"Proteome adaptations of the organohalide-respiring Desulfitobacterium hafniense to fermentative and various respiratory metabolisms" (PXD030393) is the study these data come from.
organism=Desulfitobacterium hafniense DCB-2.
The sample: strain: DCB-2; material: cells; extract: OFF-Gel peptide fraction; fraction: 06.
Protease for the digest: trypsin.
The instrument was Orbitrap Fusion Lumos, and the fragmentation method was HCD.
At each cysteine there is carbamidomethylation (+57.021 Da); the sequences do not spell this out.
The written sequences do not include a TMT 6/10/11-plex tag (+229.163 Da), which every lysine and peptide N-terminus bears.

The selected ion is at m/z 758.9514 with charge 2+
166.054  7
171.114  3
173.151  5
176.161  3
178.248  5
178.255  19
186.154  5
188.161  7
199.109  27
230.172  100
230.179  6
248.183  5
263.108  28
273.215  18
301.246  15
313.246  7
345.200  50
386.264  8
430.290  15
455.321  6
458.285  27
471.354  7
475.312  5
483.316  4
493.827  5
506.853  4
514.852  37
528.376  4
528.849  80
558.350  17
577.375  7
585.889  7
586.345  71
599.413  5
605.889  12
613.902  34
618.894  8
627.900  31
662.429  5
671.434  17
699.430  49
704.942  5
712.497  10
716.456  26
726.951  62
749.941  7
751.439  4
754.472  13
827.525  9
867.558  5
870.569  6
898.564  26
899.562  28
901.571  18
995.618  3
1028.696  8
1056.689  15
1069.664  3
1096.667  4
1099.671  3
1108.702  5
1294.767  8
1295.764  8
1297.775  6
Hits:
1. DLQLKPTPM[+15.9949] (prob. 80%)
2. DLQLKPTP[+15.9949]M (prob. 20%)
The doubt is over which residue is modified.
Organism: Desulfitobacterium hafniense; Neutral mass: 1515.888 Da
Marked peaks (top candidate): 230.172 = cleaved tag | 528.849 = b5++ | 586.345 = b3 | 726.951 = parent-CH4SO++ | 345.200 = b1 | 699.430 = b4 | 627.900 = b7++ | 263.108 = y2 | 199.109 = y2-CH4SO | 458.285 = b2 | 671.434 = a4 | 558.350 = a3 | 430.290 = a2 | 1056.689 = b5 | 754.472 = y5-CH4SO | 712.497 = internal-LQLK | 1028.696 = a5 | 618.894 = b7-H2O++ | 577.375 = b6++ | 749.941 = parent-H2O++ | 166.054 = y1 | 1108.702 = y8-CH4SO | 599.413 = internal-QLK | 867.558 = y6-CH4SO | 995.618 = y7-CH4SO